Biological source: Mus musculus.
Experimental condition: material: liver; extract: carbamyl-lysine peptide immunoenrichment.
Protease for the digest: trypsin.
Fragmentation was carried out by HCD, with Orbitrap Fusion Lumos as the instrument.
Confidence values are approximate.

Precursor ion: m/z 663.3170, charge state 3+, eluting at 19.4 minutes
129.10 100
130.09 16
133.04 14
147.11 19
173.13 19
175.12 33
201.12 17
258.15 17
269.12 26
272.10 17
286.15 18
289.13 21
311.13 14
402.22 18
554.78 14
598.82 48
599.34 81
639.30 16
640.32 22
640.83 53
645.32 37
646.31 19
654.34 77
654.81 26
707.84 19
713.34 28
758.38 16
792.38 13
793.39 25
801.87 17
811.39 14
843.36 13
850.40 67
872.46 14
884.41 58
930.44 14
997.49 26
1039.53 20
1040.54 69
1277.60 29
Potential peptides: {"KC(cam)PSTHSEELRDC(cam)IQK": "high"}
Calculated monoisotopic mass: 1986.9251 Da; Share of listed intensity explained: 30%; Backbone bonds with an ion: 5 of 15; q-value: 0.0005; Protein match: Glutamate--cysteine ligase regulatory subunit (Gclm, O09172); Observed mass: 1986.929 Da; Residues the ladder does not order: K1-C2, S4-T5, S7-Q15
Annotated peaks: 129.10 y1-H2O, 130.09 y1-NH3, 133.04 imm. C(cam), 147.11 y1, 258.15 y2-NH3, 272.10 b2-NH3, 289.13 b2, 639.30 y10++, 707.84 y11++, 801.87 y13++, 850.40 y14++, 1277.60 y10